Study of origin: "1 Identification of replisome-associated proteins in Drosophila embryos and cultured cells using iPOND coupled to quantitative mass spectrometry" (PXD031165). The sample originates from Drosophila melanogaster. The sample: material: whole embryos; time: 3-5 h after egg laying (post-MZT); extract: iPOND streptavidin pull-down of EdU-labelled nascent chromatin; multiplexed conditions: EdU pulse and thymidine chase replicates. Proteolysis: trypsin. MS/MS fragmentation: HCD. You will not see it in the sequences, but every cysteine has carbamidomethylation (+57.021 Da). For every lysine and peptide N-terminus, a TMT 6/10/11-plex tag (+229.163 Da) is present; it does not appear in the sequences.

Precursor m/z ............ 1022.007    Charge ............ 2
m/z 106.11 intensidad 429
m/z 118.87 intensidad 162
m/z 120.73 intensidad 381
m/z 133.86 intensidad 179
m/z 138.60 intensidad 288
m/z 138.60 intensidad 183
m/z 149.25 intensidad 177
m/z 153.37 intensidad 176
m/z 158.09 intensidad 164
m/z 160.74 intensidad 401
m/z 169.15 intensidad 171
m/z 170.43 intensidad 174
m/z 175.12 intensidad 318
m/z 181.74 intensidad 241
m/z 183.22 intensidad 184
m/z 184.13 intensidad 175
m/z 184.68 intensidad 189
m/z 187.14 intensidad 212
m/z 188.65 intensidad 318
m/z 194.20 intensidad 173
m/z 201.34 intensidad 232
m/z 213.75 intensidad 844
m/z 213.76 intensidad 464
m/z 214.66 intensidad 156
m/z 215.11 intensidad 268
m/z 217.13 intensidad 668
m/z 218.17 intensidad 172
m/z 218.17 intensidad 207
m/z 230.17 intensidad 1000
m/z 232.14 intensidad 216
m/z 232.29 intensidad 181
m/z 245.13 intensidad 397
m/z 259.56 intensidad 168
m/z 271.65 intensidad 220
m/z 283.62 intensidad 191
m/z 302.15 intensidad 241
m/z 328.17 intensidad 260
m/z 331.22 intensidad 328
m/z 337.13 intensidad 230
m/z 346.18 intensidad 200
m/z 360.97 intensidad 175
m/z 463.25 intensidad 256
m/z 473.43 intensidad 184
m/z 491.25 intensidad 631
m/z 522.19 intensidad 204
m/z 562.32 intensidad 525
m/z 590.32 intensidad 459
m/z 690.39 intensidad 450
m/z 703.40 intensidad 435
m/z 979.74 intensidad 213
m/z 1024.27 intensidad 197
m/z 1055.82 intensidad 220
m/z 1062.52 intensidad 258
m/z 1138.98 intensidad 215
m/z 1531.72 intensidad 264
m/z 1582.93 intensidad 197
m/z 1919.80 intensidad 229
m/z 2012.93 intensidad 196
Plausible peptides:
* TCVIYDNEEPFTIGR (99%)
Mods: only the fixed ones; Formula: C87[13C]4H140N21[15N]O29S; Matched intensity: 35%; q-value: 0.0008; Order not fixed by the main ion series: Y5-D6, N7-E9, P10-I13
Annotation: 158.09 -> y1-NH3, 175.12 -> y1, 215.11 -> y2-NH3, 230.17 -> whole tag, 232.14 -> y2, 328.17 -> internal-PFT-H2O, 331.22 -> b1, 346.18 -> internal-PFT, 463.25 -> a2, 491.25 -> b2, 562.32 -> a3, 590.32 -> b3, 690.39 -> y6, 703.40 -> b4, 1062.52 -> y9